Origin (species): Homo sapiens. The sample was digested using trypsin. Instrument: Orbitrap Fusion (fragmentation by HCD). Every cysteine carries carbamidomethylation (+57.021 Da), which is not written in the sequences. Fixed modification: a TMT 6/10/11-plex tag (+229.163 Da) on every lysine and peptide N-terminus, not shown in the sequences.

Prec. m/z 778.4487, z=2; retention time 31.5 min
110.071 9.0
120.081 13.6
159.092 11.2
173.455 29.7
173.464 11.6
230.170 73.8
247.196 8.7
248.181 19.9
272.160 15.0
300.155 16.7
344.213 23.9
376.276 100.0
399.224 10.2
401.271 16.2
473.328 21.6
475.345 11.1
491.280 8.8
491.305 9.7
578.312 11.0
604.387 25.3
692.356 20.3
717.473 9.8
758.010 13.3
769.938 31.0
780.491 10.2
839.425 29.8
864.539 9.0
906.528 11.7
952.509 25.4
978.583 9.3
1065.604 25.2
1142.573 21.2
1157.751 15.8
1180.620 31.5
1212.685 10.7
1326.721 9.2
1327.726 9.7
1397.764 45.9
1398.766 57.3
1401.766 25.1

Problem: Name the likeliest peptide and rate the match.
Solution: {"NFSNFILDK": "99%"}

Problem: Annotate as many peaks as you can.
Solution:
ion	m/z
immonium F	120.08
intact tag	230.17
b1	344.21
y1	376.28
b2	491.28
y2	491.31
b3	578.31
y3	604.39
b4	692.36
y4	717.47
precursor-NH3 2+	769.94
b5	839.43
y5	864.54
b6	952.51
y6	978.58
b8	1180.62
y8	1212.69

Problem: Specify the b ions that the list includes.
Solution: b1, b2, b3, b4, b5, b6 and b8.

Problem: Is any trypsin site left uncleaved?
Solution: No missed cleavages.

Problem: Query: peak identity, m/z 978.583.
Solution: That's y6 at m/z 978.583, in other words the last 6 residues (NFILDK), charge 1+.

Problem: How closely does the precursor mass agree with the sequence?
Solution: Using the theoretical m/z of 778.4479, one obtains an error of +1.1 ppm.